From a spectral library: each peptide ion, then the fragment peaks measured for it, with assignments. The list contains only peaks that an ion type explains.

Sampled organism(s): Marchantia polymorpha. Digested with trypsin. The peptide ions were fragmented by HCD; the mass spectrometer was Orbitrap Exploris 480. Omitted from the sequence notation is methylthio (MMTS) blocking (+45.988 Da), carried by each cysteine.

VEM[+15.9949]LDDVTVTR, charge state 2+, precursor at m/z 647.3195
175.119	18	y1
201.123	45	a2
229.118	38	b2
233.132	21	int. M[+15.9949]L-CO
259.074	17	int. EM[+15.9949]-H2O
259.140	6	y2-NH3
261.126	7	int. M[+15.9949]L
276.166	14	y2
277.085	11	int. EM[+15.9949]
312.155	7	b3-CH4SO
358.143	7	b3-H2O
375.235	11	y3
376.153	31	b3
476.282	40	y4
491.180	4	int. M[+15.9949]LDD
575.350	38	y5
615.322	15	precursor-CH4SO^2+
690.377	47	y6
805.404	100	y7
900.477	4	y8-H2O
918.487	92	y8
1001.525	42	y9-CH4SO
1065.523	25	y9
1130.571	7	y10-CH4SO
1194.564	6	y10
P(correct): 99%

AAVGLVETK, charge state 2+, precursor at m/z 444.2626
129.102	32	y1-H2O
130.086	22	y1-NH3
143.081	48	b2
143.118	19	int. AV-CO
147.113	41	y1
157.097	7	int. VG
171.112	14	int. AV
229.118	8	int. VE
230.150	6	y2-H2O
242.150	8	b3
248.160	37	y2
270.181	16	int. VGL
359.192	21	y3-H2O
377.202	18	y3
399.223	7	int. GLVE
476.270	24	y4
589.355	12	y5
628.365	4	y6-H2O
646.376	100	y6
745.443	33	y7
816.480	6	y8
P(correct): 99%

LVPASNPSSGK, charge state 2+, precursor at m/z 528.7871
129.102	19	y1-H2O
130.086	7	y1-NH3
141.102	39	int. PA-CO
147.113	10	y1
157.097	33	int. PS-CO
169.097	27	int. PA
185.092	17	int. PS
185.165	53	a2
204.134	6	y2
213.160	13	b2
254.113	5	int. PSS-H2O
256.129	6	int. PAS
272.124	5	int. PSS
291.166	9	y3
370.172	11	int. PASN
413.705	15	y9-H2O^2+
422.711	100	y9^2+
457.241	5	y5-H2O
475.250	42	y5
589.294	10	y6
676.325	59	y7
747.362	45	y8
844.414	55	y9
P(correct): 99%

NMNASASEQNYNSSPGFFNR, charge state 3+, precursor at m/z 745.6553
120.081	7	F immonium
136.076	52	Y immonium
155.082	4	int. PG
158.093	5	y1-NH3
175.119	11	y1
186.088	9	int. NA
202.082	3	int. NS
217.082	3	int. SE
218.096	26	a2
229.064	7	b2-NH3
243.108	7	int. QN
246.091	27	b2
250.119	10	int. NY-CO
272.135	6	y2-NH3
278.114	8	int. NY
289.162	8	y2
317.127	4	int. MNA
343.108	4	b3-NH3
345.141	6	int. SEQ
360.134	14	b3
369.189	21	y6^2+
414.145	4	b4-NH3
431.171	13	b4
436.229	15	y3
500.193	6	b5-H2O
571.230	5	b6-H2O
583.298	8	y4
640.320	23	y5
658.262	5	b7-H2O
720.348	10	y6-NH3
737.372	100	y6
824.406	25	y7
911.435	39	y8
933.371	4	b9
1008.454	11	y9-NH3
1025.480	33	y9
1030.388	4	b10-NH3
1047.416	4	b10
1188.546	9	y10
1302.587	5	y11
1303.589	8	y11 isotope
P(correct): 99%